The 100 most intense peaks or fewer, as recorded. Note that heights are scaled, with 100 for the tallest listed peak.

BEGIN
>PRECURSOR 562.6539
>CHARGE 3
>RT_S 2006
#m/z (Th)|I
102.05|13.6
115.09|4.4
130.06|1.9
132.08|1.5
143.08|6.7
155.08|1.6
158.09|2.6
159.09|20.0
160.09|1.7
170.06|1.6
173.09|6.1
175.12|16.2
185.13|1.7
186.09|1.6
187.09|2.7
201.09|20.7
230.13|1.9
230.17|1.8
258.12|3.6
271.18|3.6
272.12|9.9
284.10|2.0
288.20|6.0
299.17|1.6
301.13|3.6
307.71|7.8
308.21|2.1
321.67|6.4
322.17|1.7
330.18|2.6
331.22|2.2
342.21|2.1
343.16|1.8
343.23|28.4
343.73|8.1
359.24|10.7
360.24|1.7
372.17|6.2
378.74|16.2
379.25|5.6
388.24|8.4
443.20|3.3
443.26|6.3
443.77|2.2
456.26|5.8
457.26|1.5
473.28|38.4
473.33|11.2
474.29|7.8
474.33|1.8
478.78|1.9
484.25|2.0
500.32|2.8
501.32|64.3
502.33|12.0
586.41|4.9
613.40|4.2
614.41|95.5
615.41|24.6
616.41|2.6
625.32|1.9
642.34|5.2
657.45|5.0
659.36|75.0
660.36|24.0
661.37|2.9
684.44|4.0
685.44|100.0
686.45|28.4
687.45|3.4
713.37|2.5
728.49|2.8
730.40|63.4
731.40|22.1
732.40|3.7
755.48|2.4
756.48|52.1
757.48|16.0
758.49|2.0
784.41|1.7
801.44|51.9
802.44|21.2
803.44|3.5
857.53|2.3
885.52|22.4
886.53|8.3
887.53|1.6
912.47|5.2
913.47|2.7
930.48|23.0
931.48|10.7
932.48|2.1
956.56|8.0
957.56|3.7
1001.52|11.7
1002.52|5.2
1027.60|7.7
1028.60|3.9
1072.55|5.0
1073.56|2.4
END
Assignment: [+229.1629]-TGILAAEAAWNALR
Estimated probability: 99%
Formula: C73[13C]4H125N20[15N]O21 | Calculated mass: 1684.9463 Da | Mass error: -3.8 ppm | Intensity explained: 91% | From protein: Electron transfer flavoprotein-ubiquinone oxidoreductase (CTHT_0042730, G0SAL7)
Peak assignments: 102.05 -> immonium E | 115.09 -> internal AA-CO | 143.08 -> internal AA | 158.09 -> y1-NH3+ | 159.09 -> immonium W | 160.09 -> immonium W iso1 | 173.09 -> internal AE-CO | 175.12 -> y1+ | 185.13 -> internal LA | 186.09 -> internal NA | 201.09 -> internal AE | 230.13 -> internal AW-CO | 230.17 -> intact tag | 258.12 -> internal AW | 271.18 -> y2-NH3+ | 272.12 -> internal AAE | 288.20 -> y2+ | 299.17 -> internal NAL | 301.13 -> internal WN | 321.67 -> y5-NH3++ | 322.17 -> y5-NH3++ iso1 | 330.18 -> y5++ | 331.22 -> b1+ | 342.21 -> y3-NH3+ | 343.16 -> internal AAEA | 359.24 -> y3+ | 360.24 -> y3+ iso1 | 372.17 -> internal AWN | 388.24 -> b2+ | 443.20 -> internal AAWN | 456.26 -> y4-NH3+ | 457.26 -> y4-NH3+ iso1 | 473.28 -> y4+ | 473.33 -> a3+ | 474.29 -> y4+ iso1 | 474.33 -> a3+ iso1 | 501.32 -> b3+ | 502.33 -> b3+ iso1 | 586.41 -> a4+ | 614.41 -> b4+ | 615.41 -> b4+ iso1 | 616.41 -> b4+ iso2 | 642.34 -> y5-NH3+ | 657.45 -> a5+ | 659.36 -> y5+ | 660.36 -> y5+ iso1 | 661.37 -> y5+ iso2 | 685.44 -> b5+ | 686.45 -> b5+ iso1 | 687.45 -> b5+ iso2 | 713.37 -> y6-NH3+ | 728.49 -> a6+ | 730.40 -> y6+ | 731.40 -> y6+ iso1 | 732.40 -> y6+ iso2 | 756.48 -> b6+ | 757.48 -> b6+ iso1 | 758.49 -> b6+ iso2 | 784.41 -> y7-NH3+ | 801.44 -> y7+ | 802.44 -> y7+ iso1 | 803.44 -> y7+ iso2 | 857.53 -> a7+ | 885.52 -> b7+ | 886.53 -> b7+ iso1 | 887.53 -> b7+ iso2 | 912.47 -> y8-H2O+ | 913.47 -> y8-H2O+ iso1 | 930.48 -> y8+ | 931.48 -> y8+ iso1 | 932.48 -> y8+ iso2 | 956.56 -> b8+ | 957.56 -> b8+ iso1 | 1001.52 -> y9+ | 1002.52 -> y9+ iso1 | 1027.60 -> b9+ | 1028.60 -> b9+ iso1 | 1072.55 -> y10+ | 1073.56 -> y10+ iso1

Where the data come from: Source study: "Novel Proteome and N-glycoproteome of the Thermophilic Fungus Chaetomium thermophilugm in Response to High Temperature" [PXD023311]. Material from Thermochaetoides thermophila was analysed. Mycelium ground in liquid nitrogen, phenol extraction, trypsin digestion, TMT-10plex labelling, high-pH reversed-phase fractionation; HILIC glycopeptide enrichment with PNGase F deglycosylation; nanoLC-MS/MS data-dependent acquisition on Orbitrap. Recorded for this sample: strain: CGMCC 3.17990; material: mycelium; medium: CCM medium; time: 3 days growth; temperature: 30, 50 and 55 °C mixed in one TMT set; fraction: 5. Digestion protease: trypsin. Instrument used: Q Exactive Plus. Fragmentation used: HCD.